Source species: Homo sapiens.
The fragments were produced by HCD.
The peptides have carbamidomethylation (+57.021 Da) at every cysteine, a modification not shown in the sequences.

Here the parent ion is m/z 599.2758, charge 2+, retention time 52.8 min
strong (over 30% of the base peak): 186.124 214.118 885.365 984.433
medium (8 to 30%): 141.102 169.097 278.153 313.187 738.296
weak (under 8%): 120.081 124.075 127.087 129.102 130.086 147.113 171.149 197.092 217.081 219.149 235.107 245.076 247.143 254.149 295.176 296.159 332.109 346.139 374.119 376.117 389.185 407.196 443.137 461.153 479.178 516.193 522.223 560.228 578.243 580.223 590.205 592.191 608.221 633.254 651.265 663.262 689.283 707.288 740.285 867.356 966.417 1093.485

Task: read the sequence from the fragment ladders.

Precursor m/z 599.2758, charge 2+, neutral mass 1196.537 Da.

y series (read from the C-terminus; start 19.018, water plus a proton):
y1 147.113: +128.095 = K
y2 278.153: +131.040 = M
y3 407.196: +129.043 = E
y4 522.223: +115.027 = D
y5 651.265: +129.042 = E
y6 738.296: +87.031 = S
y7 885.365: +147.069 = F
y8 984.433: +99.068 = V
Subtracting the last y ion from MH+: 213.11 = perhaps G + R, or N + V (order unknown)

b ions, from the N-terminus, starting at a proton (1.007):
b2 214.118: +213.111 = perhaps G + R, or N + V (order unknown)
b3 313.187: +99.069 = V

Result: {213.111}VFSEDEMK, incomplete where a mass is shown.

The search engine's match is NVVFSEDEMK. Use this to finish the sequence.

- NV: calculated 213.111, observed 213.111
The whole peptide comes to 1196.538 Da, against 1196.537 measured.

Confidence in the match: 0.99
Assignments: imm(F) 120.081 | y1-18 129.102 | y1-17 130.086 | y1 147.113 | a2 186.124 | b2-17 197.092 | b2 214.118 | internal SE 217.081 | internal VF-28 219.149 | internal FS 235.107 | internal ED 245.076 | internal VF 247.143 | y2 278.153 | b3-18 295.176 | b3-17 296.159 | b3 313.187 | internal SED 332.109 | internal EDE 374.119 | internal DEM 376.117 | y3-18 389.185 | y3 407.196 | internal SEDE 461.153 | internal FSED 479.178 | y4 522.223 | y5-18 633.254 | y5 651.265 | y6 738.296 | y7-18 867.356 | y7 885.365 | y8-18 966.417 | y8 984.433